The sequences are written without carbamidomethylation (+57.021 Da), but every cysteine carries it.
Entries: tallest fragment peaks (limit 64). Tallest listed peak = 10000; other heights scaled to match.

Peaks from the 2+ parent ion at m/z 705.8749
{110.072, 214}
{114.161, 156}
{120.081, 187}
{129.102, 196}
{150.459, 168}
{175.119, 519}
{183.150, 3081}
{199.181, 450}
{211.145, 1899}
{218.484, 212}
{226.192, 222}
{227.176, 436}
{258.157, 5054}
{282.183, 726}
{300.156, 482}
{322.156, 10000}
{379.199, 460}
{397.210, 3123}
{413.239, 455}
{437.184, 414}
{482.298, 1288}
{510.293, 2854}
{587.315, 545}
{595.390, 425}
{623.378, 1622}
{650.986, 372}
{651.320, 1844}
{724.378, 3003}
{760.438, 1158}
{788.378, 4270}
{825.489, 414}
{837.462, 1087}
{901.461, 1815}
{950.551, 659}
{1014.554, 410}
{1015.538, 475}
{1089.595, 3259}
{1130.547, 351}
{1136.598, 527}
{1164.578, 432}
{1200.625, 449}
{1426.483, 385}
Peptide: PIADLIHTIDM(ox)R
P(correct): 99%
PTMs: oxidation on M11 | Formula: C61H103N17O19S | Matched intensity: 91% | Cleavages seen: 9 of 11 | Precursor neutral mass: 1409.735 Da | Stretches of unproven order: P1-I2, T8-I9
Labelled peaks: 322.156 is y2, 258.157 is y2-CH4SO, 788.378 is y6, 1089.595 is b10, 397.210 is b4, 183.150 is a2, 724.378 is y6-CH4SO, 510.293 is b5, 211.145 is b2, 651.320 is y5, 901.461 is y7, 623.378 is b6, 482.298 is a5, 760.438 is b7, 837.462 is y7-CH4SO, 282.183 is b3, 950.551 is y8-CH4SO, 587.315 is y5-CH4SO, 175.119 is y1, 300.156 is int(IAD), 379.199 is b4-H2O, 413.239 is int(IADL), 199.181 is int(LI-CO), 227.176 is int(LI), 437.184 is y3, 1014.554 is y8, 110.072 is imm(H)

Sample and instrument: Source species: Homo sapiens. The experiment used HCD for fragmentation.